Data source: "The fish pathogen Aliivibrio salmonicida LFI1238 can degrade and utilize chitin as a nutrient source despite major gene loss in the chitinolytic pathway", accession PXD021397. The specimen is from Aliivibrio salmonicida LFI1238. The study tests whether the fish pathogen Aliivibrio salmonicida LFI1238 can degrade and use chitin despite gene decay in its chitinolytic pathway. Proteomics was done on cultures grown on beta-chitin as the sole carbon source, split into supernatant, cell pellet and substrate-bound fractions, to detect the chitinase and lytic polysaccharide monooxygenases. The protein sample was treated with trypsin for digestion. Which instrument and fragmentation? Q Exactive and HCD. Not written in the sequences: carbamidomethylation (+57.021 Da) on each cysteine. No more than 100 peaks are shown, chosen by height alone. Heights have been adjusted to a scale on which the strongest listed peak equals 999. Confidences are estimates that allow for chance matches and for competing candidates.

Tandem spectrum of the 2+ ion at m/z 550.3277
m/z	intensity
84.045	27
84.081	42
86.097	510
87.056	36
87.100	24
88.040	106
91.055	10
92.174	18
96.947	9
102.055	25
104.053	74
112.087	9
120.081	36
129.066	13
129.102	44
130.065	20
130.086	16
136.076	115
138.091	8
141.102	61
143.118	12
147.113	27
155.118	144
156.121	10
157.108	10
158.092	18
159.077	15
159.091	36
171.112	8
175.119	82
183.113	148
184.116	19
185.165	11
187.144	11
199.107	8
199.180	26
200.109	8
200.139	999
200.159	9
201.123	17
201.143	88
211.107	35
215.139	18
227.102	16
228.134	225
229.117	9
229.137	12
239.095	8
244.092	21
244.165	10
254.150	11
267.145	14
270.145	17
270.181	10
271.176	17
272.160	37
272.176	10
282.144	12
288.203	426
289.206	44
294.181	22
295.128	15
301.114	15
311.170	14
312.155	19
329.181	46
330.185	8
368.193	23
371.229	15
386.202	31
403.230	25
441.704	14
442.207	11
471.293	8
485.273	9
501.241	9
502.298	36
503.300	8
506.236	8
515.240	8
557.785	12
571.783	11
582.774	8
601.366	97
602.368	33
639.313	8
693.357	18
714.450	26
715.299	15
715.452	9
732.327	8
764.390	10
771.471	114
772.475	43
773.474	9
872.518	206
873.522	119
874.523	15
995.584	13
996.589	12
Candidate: NITGIVVDLR, 99%
Formula: C48H86N14O15
Theoretical neutral mass: 1098.6397 Da
Precursor error: +1.0 ppm
Cleavages seen: 8 of 9
Precursor neutral mass: 1098.641 Da
Stretches of unproven order: N1-I2
Fragment annotation:
- L/I immonium, 86.097
- a1, 87.056
- L/I immonium 13C, 87.100
- D immonium, 88.040
- R-17 immonium, 112.087
- int GI-28, 143.118
- y1-18, 157.108
- y1-17, 158.092
- int TG, 159.077
- int GI, 171.112
- y1, 175.119
- int IT-28, 187.144
- a2, 200.139
- int DL-28, 201.123
- a2 13C, 201.143
- b2-17, 211.107
- int IT, 215.139
- b2, 228.134
- int DL, 229.117
- b2 13C, 229.137
- int ITG-18, 254.150
- int GIV, 270.181
- y2-17, 271.176
- int ITG, 272.160
- y2, 288.203
- y2 13C, 289.206
- b3-18, 311.170
- b3-17, 312.155
- b3, 329.181
- b3 13C, 330.185
- b4-18, 368.193
- int TGIV, 371.229
- b4, 386.202
- y3, 403.230
- y4-17, 485.273
- y4, 502.298
- y4 13C, 503.300
- y5, 601.366
- y5 13C, 602.368
- y6, 714.450
- y6 13C, 715.452
- y7, 771.471
- y7 13C, 772.475
- y7 13C2, 773.474
- y8, 872.518
- y8 13C, 873.522
- y8 13C2, 874.523